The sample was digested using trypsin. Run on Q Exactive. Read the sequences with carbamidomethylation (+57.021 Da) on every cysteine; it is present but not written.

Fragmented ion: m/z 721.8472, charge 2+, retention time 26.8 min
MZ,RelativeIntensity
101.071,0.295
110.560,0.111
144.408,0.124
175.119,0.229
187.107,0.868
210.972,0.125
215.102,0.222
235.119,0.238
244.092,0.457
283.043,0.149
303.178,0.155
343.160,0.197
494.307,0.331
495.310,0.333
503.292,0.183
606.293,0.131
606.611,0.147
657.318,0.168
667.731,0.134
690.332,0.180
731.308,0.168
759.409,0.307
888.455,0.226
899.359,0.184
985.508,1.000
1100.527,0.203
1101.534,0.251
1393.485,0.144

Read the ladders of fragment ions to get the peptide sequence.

The precursor is at m/z 721.8472, its charge is 2+, and its neutral mass is 1441.680 Da.

Start at 19.018 (water plus a proton) and follow the y series from the C-terminus:
y1 175.119: +156.101 = R
y2 303.178: +128.059 = Q
y4 503.292: +200.114 = a gap, perhaps L/I + S, or T + V
y6 759.409: +256.117 = possibly Q + Q
y7 888.455: +129.046 = E
y8 985.508: +97.053 = P
y9 1100.527: +115.019 = D
Delta (MH+ - last y): 342.16 = a gap (residues unknown)

Starting from a proton (1.007), the b series reads from the N-terminus:
b2 215.102: +214.095 = a gap, perhaps D + V
b3 343.160: +128.058 = Q

Putting the steps together: [214.095 Da]QDPE[256.117 Da][200.114 Da]QR. This is not a full sequence.

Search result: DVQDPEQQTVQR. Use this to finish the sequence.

The gap of 214.095 is DV, calculated 214.095.
The gap of 256.117 is QQ, calculated 256.117.
The gap of 200.114 is TV, calculated 200.116.
Whole peptide: calculated 1441.680 Da, measured 1441.680.

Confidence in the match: 99%
Annotation: imm Q (101.071), y1 (175.119), a2 (187.107), b2 (215.102), int. QD (244.092), y2 (303.178), b3 (343.160), y4 (503.292), y10-NH3^2 (606.293), y6 (759.409), y7 (888.455), y8 (985.508), y9 (1100.527), y9 iso1 (1101.534)